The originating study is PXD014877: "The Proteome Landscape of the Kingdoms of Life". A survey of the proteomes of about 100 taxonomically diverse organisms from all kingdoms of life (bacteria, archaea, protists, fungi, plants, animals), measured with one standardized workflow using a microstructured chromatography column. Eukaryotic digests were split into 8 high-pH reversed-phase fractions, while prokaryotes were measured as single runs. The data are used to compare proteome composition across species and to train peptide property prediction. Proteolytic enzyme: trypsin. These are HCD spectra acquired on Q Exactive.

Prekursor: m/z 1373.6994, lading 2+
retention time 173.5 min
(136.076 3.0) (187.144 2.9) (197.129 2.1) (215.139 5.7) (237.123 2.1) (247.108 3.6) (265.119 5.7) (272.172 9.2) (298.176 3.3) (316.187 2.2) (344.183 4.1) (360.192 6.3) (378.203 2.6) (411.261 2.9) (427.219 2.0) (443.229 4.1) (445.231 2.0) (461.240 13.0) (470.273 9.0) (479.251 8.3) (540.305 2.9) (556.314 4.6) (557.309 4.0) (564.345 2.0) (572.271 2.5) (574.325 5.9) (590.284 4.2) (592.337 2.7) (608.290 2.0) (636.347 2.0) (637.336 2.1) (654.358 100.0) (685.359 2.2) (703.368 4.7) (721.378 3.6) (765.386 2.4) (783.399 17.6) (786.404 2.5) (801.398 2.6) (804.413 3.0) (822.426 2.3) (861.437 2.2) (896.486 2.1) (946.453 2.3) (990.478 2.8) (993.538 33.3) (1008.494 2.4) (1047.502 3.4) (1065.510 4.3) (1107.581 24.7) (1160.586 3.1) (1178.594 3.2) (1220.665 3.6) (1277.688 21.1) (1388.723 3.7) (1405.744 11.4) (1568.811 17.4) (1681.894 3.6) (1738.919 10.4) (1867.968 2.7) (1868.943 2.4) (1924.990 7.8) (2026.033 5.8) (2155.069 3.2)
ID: YTITLETGEGLYQGINPLEPSPTPR
P(correct): 99%
Modified residues: none
Calculated monoisotopic mass: 2745.3861 Da
Bond coverage: 21 of 24
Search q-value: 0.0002
Protein: Rieske domain-containing protein (RFESD, A0A8V0YC38)
Position in protein: 86-110
Observed mass: 2745.384 Da
Order not fixed by the main ion series: Y1-T2, P22-T23, P24-R25
Ion assignments:
272.172 y(2)
470.273 y(4)
557.309 y(5)
654.358 y(6)
783.399 y(7)
896.486 y(8)
993.538 y(9)
1107.581 y(10)
1220.665 y(11)
1277.688 y(12)
1405.744 y(13)
1568.811 y(14)
1681.894 y(15)
1738.919 y(16)
1867.968 y(17)
1924.990 y(18)
2026.033 y(19)
2155.069 y(20)
265.119 b(2)
378.203 b(3)
479.251 b(4)
592.337 b(5)
721.378 b(6)
822.426 b(7)
1008.494 b(9)
1065.510 b(10)
1178.594 b(11)
636.347 y(6)-H2O
637.336 y(6)-NH3
765.386 y(7)-H2O
1388.723 y(13)-NH3
247.108 b(2)-H2O
360.192 b(3)-H2O
461.240 b(4)-H2O
574.325 b(5)-H2O
804.413 b(7)-H2O
861.437 b(8)-H2O
990.478 b(9)-H2O
1047.502 b(10)-H2O
1160.586 b(11)-H2O
237.123 a(2)
187.144 TI-CO internal
197.129 TI-H2O internal
215.139 TI internal
298.176 TIT-H2O internal
316.187 TIT internal
344.183 TLE internal
427.219 LEPS internal
445.231 TLET internal
136.076 immonium Y